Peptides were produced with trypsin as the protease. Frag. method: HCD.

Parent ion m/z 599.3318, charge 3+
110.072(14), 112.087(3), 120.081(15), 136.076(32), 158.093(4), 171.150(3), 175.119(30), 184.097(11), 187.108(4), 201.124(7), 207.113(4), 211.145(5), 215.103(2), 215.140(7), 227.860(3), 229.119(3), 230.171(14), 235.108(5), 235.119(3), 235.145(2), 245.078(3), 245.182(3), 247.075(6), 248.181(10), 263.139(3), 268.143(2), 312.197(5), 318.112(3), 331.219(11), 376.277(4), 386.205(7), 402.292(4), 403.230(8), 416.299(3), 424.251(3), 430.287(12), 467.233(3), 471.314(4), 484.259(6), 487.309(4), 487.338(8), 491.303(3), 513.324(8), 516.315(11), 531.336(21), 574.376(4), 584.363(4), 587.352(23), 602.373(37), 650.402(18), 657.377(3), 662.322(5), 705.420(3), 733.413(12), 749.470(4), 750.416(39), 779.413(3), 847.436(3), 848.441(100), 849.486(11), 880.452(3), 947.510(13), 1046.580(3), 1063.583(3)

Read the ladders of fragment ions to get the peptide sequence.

Precursor record: m/z 599.3318 | charge 3+ | neutral mass 1794.974 Da.

Reading from the C-terminal end, the y series starts at water plus a proton (19.018):
y1 175.119: +156.101 = R
y? 403.230: +228.111 = a gap (could be D + L/I, or E + V, or M + P, in either order)
y? 516.315: +113.085 = L/I
y? 587.352: +71.037 = A
y? 750.416: +163.064 = Y
y? 849.486: +99.070 = V
y? 1063.583: +214.097 = a gap (could be D + V, in either order)
From the last y ion up to MH+: 732.40 = an open gap

b series (read from the N-terminus; start 1.007, a proton):
b1 331.219: +330.212 = T with the terminal +229.16
b2 430.287: +99.068 = V
b3 531.336: +101.049 = T
b4 602.373: +71.037 = A
b5 733.413: +131.040 = M
b6 848.441: +115.028 = D
b7 947.510: +99.069 = V
b8 1046.580: +99.070 = V

So far the sequence reads [TMT6plex]-TVTAMDVVYAL[228.111]R, with masses in place of the unread parts. L stands for leucine or isoleucine, which have the same mass.

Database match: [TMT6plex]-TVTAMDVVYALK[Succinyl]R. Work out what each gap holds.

- K[Succinyl]: calculated 228.111, observed 228.111
The whole peptide comes to 1794.975 Da, against 1794.974 measured.

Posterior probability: 90%
Fragment assignments: 848.441 is b6, 750.416 is y5, 602.373 is b4, 136.076 is imm. Y, 175.119 is y1, 587.352 is y4, 531.336 is b3, 230.171 is cleaved tag, 947.510 is b7, 733.413 is b5, 430.287 is b2, 516.315 is y3, 849.486 is y6, 331.219 is b1, 403.230 is y2, 513.324 is b3-H2O, 386.205 is y2-NH3, 201.124 is VT internal, 247.075 is MD internal, 235.108 is YA internal, 187.108 is DV-CO internal, 584.363 is b4-H2O, 207.113 is YA-CO internal, 158.093 is y1-NH3, 402.292 is a2, 574.376 is a4, 263.139 is VY internal, 112.087 is imm. R-NH3, 705.420 is a5, 1046.580 is b8, 1063.583 is y8, 318.112 is AMD internal, 235.145 is VY-CO internal, 215.103 is DV internal